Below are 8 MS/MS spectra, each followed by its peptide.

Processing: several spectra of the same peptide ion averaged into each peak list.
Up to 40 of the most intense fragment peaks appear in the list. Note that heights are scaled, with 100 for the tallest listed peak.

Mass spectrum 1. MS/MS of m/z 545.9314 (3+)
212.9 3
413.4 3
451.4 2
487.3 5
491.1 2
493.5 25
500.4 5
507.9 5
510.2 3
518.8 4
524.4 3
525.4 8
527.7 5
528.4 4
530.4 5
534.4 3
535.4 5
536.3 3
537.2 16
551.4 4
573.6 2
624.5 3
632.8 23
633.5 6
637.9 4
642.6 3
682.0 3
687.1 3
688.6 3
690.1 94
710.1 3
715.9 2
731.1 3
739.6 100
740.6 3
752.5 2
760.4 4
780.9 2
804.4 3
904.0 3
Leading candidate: SAVNYSLHSQLC[+57.0215]EK [fairly confident, 90%]
Fragment annotation: 739.6 [y12 2+]; 690.1 [y11 2+]; 493.5 [y12 3+]; 632.8 [y10 2+]; 507.9 [y8 2+]; 551.4 [y9 2+]; 451.4 [y7 2+]

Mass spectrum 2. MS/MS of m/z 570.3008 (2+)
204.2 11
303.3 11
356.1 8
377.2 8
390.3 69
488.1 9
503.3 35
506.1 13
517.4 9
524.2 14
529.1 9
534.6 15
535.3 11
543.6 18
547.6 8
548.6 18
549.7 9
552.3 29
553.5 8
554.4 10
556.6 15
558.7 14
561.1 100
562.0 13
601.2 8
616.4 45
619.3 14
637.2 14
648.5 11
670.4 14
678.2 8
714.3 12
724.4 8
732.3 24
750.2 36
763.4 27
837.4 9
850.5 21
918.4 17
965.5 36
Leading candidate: SSDSFLLSVGK [confident, 99%]
Fragment annotation: 561.1 [p-H2O 2+]; 390.3 [y4]; 616.4 [y6]; 965.5 [y9]; 750.2 [b7]; 503.3 [y5]; 763.4 [y7]; 732.3 [b7-H2O]; 850.5 [y8]; 918.4 [b9-H2O]; 524.2 [b5]; 637.2 [b6]; 619.3 [b6-H2O]; 506.1 [b5-H2O]; 204.2 [y2]; 303.3 [y3]; 837.4 [b8]; 377.2 [b4]

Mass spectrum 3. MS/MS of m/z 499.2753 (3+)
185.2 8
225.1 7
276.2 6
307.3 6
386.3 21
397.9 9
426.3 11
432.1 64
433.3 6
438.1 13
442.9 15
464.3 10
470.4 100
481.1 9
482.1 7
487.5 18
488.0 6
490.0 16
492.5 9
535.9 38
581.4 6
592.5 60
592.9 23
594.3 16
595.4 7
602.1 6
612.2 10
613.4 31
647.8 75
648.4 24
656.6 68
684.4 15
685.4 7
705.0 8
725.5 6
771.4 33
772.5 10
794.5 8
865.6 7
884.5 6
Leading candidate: SPQLSVISAISHEK [confident, 99%]
Fragment annotation: 470.4 [y13 3+]; 656.6 [y12 2+]; 592.5 [y11 2+]; 535.9 [y10 2+]; 771.4 [y7]; 613.4 [y5]; 386.3 [y7 2+]; 490.0 [b10-H2O 2+]; 594.3 [b6-H2O]; 442.9 [y8 2+]; 684.4 [y6]; 438.1 [y12 3+]; 426.3 [b4]; 772.5 [y7 isotope]; 492.5 [y9 2+]; 397.9 [b8-H2O 2+]; 185.2 [b2]; 794.5 [b8-H2O]; 705.0 [y13 2+]; 685.4 [y6 isotope]; 595.4 [b6-H2O isotope]; 865.6 [b9-H2O]; 725.5 [b7]; 884.5 [y8]; 276.2 [y2]; 307.3 [y5 2+]

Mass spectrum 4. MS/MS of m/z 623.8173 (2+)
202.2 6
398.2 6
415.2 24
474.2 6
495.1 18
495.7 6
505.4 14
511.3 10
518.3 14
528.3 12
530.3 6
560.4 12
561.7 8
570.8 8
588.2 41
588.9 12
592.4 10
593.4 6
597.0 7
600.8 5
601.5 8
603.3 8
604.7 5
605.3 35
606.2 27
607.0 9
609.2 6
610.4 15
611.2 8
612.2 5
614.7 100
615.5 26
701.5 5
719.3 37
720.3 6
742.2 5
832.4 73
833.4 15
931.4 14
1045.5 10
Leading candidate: NSNVLVDEQTK [confident, 99%]
Fragment annotation: 614.7 [p-H2O 2+]; 832.4 [y7]; 719.3 [y6]; 415.2 [b4]; 833.4 [y7 isotope]; 931.4 [y8]; 505.4 [y4]; 528.3 [b5]; 1045.5 [y9]; 511.3 [b5-NH3]; 603.3 [y5-NH3]; 202.2 [b2]; 609.2 [b6-H2O]; 720.3 [y6 isotope]; 398.2 [b4-NH3]; 742.2 [b7]

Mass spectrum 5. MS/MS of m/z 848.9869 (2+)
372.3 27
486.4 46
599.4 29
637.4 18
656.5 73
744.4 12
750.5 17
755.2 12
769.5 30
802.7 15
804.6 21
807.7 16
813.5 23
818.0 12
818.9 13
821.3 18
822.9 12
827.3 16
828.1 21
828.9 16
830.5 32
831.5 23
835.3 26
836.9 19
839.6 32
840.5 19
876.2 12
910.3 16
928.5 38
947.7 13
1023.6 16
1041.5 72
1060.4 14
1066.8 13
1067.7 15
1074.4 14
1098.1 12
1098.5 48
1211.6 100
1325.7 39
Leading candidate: LDM[+15.9949]LAALLAIGINPQK [confident, 99%]
Fragment annotation: 1211.6 [b12]; 656.5 [y6]; 1041.5 [b10]; 1098.5 [b11]; 486.4 [y4]; 1325.7 [b13]; 928.5 [b9]; 769.5 [y7]; 599.4 [y5]; 372.3 [y3]; 1023.6 [b10-H2O]; 1066.8 [y10]; 744.4 [b7]

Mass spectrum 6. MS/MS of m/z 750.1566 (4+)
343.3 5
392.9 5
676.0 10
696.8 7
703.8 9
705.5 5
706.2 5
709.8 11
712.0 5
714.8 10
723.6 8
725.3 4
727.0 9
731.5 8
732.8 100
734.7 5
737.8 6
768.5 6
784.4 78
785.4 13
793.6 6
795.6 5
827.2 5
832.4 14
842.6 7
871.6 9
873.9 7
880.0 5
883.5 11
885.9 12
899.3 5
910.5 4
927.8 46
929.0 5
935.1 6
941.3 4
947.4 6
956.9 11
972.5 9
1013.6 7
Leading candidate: SAALGLAIAAAIAHGYSNIFITSPSPENLK [fairly confident, 90%]
Fragment annotation: 784.4 [y7]; 785.4 [y7 isotope]; 885.9 [y26 3+]; 883.5 [b19 2+]; 956.9 [b20 2+]; 871.6 [y8]; 972.5 [y9]; 1013.6 [b21 2+]; 768.5 [b9]; 827.2 [b18 2+]; 343.3 [b4]; 392.9 [y7 2+]; 910.5 [b11]

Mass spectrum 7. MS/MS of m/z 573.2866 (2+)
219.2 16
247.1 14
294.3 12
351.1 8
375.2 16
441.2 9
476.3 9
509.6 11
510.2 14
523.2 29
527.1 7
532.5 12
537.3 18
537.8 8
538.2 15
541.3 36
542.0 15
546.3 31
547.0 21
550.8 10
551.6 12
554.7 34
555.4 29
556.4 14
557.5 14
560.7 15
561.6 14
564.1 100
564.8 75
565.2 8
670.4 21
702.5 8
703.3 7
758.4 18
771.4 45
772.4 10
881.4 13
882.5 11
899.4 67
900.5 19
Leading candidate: M[+15.9949]VQTFTQFK [confident, 99%]
Fragment annotation: 564.1 [p-H2O 2+]; 899.4 [y7]; 771.4 [y6]; 523.2 [y4]; 670.4 [y5]; 900.5 [y7 isotope]; 375.2 [b3]; 219.2 [a2]; 247.1 [b2]; 881.4 [y7-H2O]; 294.3 [y2]; 772.4 [y6 isotope]; 476.3 [b4]

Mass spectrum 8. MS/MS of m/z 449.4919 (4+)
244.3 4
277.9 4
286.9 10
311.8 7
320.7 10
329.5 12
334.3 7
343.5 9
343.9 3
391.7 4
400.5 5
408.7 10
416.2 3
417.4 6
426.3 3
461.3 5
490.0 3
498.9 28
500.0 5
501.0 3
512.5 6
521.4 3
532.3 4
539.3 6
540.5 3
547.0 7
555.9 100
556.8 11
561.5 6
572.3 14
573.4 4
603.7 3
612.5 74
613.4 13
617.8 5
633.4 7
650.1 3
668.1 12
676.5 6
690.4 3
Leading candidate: SRAEQLNLHLTDAQAK [confident, 99%]
Fragment annotation: 555.9 [y10 2+]; 612.5 [y11 2+]; 498.9 [y9 2+]; 572.3 [b5]; 286.9 [b5 2+]; 408.7 [y11 3+]; 343.5 [b6 2+]; 633.4 [y6]; 417.4 [y4]; 676.5 [y12 2+]; 573.4 [b5 isotope]; 532.3 [y5]; 244.3 [b2]; 426.3 [b4-H2O]

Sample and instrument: The sample was taken from Schizosaccharomyces pombe. The method of fragmentation was CID. The fragment scans are low resolution (about ±0.5 m/z).